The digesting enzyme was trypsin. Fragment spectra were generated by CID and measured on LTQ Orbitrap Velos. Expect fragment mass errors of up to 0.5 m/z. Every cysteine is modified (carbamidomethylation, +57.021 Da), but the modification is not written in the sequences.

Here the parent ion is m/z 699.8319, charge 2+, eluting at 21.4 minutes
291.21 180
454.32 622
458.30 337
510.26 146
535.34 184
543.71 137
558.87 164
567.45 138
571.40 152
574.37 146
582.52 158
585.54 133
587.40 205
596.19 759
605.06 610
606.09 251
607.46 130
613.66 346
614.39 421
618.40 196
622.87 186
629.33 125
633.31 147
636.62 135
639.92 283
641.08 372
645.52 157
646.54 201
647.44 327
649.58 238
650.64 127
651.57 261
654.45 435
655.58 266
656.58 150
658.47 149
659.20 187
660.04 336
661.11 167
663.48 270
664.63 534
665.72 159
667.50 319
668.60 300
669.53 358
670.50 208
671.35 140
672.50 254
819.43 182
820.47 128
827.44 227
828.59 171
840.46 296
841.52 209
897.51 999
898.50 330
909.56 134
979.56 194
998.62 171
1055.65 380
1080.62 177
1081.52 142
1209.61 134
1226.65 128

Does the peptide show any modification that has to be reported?
Negative.

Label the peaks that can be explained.
291.21 = y3 +GSK | 454.32 = y4 +Y | 567.45 = y5 +I | 654.45 = y6 +S | 840.46 = y8 +GE | 897.51 = y9 +G | 998.62 = y10 +T | 1055.65 = y11 +G | 585.54 = y12(2+) +N | 1226.65 = y13 +G | 649.58 = y14(2+) +A | 1209.61 = y13-NH3 | 1080.62 = a12 | 898.50 = y9 13C

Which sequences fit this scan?
TAGNGTGGESIYGSK - 99%

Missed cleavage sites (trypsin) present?
No.